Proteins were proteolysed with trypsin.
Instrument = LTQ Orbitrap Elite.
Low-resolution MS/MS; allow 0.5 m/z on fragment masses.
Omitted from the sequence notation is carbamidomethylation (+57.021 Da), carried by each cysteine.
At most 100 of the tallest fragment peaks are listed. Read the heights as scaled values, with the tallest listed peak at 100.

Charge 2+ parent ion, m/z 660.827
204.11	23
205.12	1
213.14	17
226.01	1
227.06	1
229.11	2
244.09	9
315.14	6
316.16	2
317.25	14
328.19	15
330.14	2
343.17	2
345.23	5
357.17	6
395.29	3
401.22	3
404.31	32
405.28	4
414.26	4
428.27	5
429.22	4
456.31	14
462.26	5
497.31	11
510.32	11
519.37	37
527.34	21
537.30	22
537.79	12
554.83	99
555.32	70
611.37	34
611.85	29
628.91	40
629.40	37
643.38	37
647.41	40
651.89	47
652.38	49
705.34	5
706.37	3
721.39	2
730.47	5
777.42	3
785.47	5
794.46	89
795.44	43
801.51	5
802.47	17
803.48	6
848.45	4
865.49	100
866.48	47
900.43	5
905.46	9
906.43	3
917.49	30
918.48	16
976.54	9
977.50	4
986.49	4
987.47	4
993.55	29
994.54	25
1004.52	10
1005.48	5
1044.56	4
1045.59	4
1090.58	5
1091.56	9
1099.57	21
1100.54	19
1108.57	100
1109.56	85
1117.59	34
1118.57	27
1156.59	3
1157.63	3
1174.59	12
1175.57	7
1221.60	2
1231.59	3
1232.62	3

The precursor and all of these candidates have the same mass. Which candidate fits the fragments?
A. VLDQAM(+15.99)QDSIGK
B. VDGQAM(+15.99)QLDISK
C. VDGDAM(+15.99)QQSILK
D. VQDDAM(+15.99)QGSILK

It is A, VLDQAM(+15.99)QDSIGK.

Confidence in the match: 0.99
Identified fragments: 204.11 (y2); 213.14 (b2); 317.25 (y3); 328.19 (b3); 404.31 (y4); 405.28 (y4 M+1); 428.27 (a4); 456.31 (b4); 497.31 (y9^2); 510.32 (b5-17); 519.37 (y5); 527.34 (b5); 554.83 (y10^2); 611.37 (y11^2); 647.41 (y6); 651.89 (precursor-18^2); 777.42 (y7-17); 785.47 (b7-17); 794.46 (y7); 795.44 (y7 M+1); 802.47 (b7); 803.48 (b7 M+1); 848.45 (y8-17); 865.49 (y8); 866.48 (y8 M+1); 900.43 (b8-17); 917.49 (b8); 918.48 (b8 M+1); 976.54 (y9-17 or a9); 986.49 (b9-18); 987.47 (b9-17); 993.55 (y9); 1004.52 (b9); 1005.48 (b9 M+1); 1090.58 (y10-18); 1091.56 (y10-17); 1099.57 (b10-18); 1108.57 (y10); 1109.56 (y10 M+1); 1117.59 (b10); 1118.57 (b10 M+1); 1156.59 (b11-18); 1157.63 (b11-17); 1174.59 (b11); 1175.57 (b11 M+1); 1221.60 (y11)